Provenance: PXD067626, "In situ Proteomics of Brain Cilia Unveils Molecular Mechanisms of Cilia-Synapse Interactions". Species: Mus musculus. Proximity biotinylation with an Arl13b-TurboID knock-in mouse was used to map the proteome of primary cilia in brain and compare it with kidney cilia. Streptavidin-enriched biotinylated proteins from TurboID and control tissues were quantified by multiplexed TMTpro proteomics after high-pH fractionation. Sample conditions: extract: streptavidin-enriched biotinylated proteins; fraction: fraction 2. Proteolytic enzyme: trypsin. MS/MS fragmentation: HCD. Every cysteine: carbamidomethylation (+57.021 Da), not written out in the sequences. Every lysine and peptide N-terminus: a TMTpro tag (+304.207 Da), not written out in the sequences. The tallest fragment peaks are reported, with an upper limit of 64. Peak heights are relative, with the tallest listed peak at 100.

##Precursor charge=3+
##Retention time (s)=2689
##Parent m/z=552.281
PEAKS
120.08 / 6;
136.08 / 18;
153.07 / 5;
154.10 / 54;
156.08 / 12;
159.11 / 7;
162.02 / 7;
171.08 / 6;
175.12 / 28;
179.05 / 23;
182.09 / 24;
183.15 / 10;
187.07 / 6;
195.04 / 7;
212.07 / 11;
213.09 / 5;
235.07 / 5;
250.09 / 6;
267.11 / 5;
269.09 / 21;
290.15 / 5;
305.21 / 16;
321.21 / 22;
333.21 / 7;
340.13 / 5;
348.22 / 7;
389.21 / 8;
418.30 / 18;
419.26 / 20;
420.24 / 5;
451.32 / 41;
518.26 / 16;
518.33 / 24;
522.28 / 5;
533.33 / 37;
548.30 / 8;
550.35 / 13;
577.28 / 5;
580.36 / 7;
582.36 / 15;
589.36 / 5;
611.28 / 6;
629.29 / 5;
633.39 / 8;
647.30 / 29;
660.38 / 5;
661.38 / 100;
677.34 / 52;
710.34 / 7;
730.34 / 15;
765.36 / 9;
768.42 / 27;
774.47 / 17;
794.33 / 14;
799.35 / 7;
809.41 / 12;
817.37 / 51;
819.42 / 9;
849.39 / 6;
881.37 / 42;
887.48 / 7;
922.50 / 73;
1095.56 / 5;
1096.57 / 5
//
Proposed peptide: IDQISM(+15.99)EEVDR
P(correct): 0.99
Mods: oxidation on M6 | Theoretical neutral mass: 1653.8204 Da | Intensity explained: 38% | Bond coverage: 10 of 10 | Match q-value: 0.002 | Species: Mus musculus | Measured neutral mass: 1653.821 Da
Marked peaks: 661.38 (b3); 817.37 (y7-CH4SO); 881.37 (y7); 533.33 (b2); 647.30 (y5); 175.12 (y1); 418.30 (b1); 774.47 (b4); 305.21 (tag ion); 518.26 (y4); 730.34 (y6-CH4SO); 794.33 (y6); 633.39 (a3); 389.21 (y3); 629.29 (y5-H2O); 290.15 (y2)